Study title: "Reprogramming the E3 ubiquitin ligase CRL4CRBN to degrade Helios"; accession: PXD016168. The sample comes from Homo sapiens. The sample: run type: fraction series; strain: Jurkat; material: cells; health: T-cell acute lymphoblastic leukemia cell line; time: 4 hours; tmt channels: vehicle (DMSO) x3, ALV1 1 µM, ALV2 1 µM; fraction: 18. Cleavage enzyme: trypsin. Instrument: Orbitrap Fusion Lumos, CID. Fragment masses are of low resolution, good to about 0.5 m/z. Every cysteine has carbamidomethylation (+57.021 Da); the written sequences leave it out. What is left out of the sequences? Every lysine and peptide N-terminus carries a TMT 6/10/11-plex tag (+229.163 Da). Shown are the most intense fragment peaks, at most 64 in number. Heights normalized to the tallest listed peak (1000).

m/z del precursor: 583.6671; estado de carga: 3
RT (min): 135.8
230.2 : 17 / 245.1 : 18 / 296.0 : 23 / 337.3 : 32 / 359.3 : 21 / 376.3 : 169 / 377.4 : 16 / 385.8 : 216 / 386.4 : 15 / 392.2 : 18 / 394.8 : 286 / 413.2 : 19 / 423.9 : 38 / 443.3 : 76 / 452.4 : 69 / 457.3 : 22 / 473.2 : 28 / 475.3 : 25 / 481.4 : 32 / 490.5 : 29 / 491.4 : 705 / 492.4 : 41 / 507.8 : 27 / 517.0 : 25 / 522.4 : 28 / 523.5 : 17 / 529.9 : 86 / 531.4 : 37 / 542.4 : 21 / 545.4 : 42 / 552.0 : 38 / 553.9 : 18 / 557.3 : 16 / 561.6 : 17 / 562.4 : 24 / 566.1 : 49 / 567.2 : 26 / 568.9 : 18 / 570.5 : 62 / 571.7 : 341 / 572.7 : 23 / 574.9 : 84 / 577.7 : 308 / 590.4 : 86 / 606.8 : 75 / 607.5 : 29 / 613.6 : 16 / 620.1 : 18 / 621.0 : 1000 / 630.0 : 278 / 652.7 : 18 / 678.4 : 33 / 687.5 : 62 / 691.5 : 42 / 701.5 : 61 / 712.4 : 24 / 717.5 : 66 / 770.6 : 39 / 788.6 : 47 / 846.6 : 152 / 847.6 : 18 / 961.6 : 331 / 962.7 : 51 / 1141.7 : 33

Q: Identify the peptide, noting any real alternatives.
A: VQLFEDPTVDK [very strong, 99%]

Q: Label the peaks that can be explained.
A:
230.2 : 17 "unknown" / 245.1 : 18 "unknown" / 296.0 : 23 "y3^2" / 337.3 : 32 "unknown" / 359.3 : 21 "unknown" / 376.3 : 169 "y1" / 377.4 : 16 "y1 iso1" / 385.8 : 216 "y5-H2O^2" / 386.4 : 15 "unknown" / 392.2 : 18 "unknown" / 394.8 : 286 "y5^2" / 413.2 : 19 "unknown" / 423.9 : 38 "b5^2" / 443.3 : 76 "unknown" / 452.4 : 69 "y6^2" / 457.3 : 22 "b2" / 473.2 : 28 "unknown" / 475.3 : 25 "unknown" / 481.4 : 32 "b6^2" / 490.5 : 29 "unknown" / 491.4 : 705 "y2" / 492.4 : 41 "y2 iso1" / 507.8 : 27 "unknown" / 517.0 : 25 "y7^2" / 522.4 : 28 "unknown" / 523.5 : 17 "unknown" / 529.9 : 86 "b7^2" / 531.4 : 37 "unknown" / 542.4 : 21 "unknown" / 545.4 : 42 "unknown" / 552.0 : 38 "unknown" / 553.9 : 18 "unknown" / 557.3 : 16 "unknown" / 561.6 : 17 "unknown" / 562.4 : 24 "unknown" / 566.1 : 49 "unknown" / 567.2 : 26 "unknown" / 568.9 : 18 "unknown" / 570.5 : 62 "b3" / 571.7 : 341 "b8-H2O^2" / 572.7 : 23 "unknown" / 574.9 : 84 "unknown" / 577.7 : 308 "precursor-H2O^3" / 590.4 : 86 "y3" / 606.8 : 75 "unknown" / 607.5 : 29 "unknown" / 613.6 : 16 "unknown" / 620.1 : 18 "unknown" / 621.0 : 1000 "b9-H2O^2" / 630.0 : 278 "b9^2" / 652.7 : 18 "unknown" / 678.4 : 33 "b10-H2O^2" / 687.5 : 62 "b10^2" / 691.5 : 42 "y4" / 701.5 : 61 "unknown" / 712.4 : 24 "unknown" / 717.5 : 66 "b4" / 770.6 : 39 "y5-H2O" / 788.6 : 47 "y5" / 846.6 : 152 "b5" / 847.6 : 18 "b5 iso1" / 961.6 : 331 "b6" / 962.7 : 51 "b6 iso1" / 1141.7 : 33 "b8-H2O"

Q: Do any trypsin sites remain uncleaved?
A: None.

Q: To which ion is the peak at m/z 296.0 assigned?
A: The m/z 296.0 peak is y3^2, meaning the last 3 residues (VDK), charge 2+.

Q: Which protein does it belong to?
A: CDK-activating kinase assembly factor MAT1 (MNAT1, P51948), residues 60 to 70.